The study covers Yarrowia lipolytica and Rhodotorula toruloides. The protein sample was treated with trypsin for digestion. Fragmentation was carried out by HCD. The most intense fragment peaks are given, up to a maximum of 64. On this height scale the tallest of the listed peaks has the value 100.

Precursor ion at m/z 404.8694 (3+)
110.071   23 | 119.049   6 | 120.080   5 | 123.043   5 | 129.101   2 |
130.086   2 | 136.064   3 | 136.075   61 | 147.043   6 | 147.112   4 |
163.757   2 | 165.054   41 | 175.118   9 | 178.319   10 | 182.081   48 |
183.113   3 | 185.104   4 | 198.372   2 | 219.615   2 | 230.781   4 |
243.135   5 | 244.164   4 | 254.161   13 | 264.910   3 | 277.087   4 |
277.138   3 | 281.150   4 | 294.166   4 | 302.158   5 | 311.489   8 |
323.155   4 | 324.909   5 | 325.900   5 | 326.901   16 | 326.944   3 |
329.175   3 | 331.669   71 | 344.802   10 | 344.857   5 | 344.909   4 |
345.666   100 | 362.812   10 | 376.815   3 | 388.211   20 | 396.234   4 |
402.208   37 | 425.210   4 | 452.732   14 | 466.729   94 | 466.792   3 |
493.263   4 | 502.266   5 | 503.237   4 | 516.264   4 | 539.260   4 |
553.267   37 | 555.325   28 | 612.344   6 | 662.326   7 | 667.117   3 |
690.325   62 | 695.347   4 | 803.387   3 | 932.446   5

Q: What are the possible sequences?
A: RHMQHIEVY [99%]

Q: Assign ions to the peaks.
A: 182.08 -> y1, 281.15 -> y2, 294.17 -> b2, 425.21 -> b3, 553.27 -> b4, 277.14 -> b4^2+, 690.33 -> b5, 345.67 -> b5^2+, 402.21 -> b6^2+, 932.45 -> b7, 466.73 -> b7^2+, 516.26 -> b8^2+, 662.33 -> a5, 243.14 -> int IE, 110.07 -> immonium H, 136.08 -> immonium Y

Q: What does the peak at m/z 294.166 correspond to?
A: The peak at m/z 294.166 is b2: the first 2 residues (RH), charge 1+.

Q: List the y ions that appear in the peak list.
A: y1 and y2.

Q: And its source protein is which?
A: Glutamine synthetase (Rt10032_c03g1273, A0A511KBE8, Rhodotorula toruloides), residues 872 to 880; it is shared, with other genes numbering 2.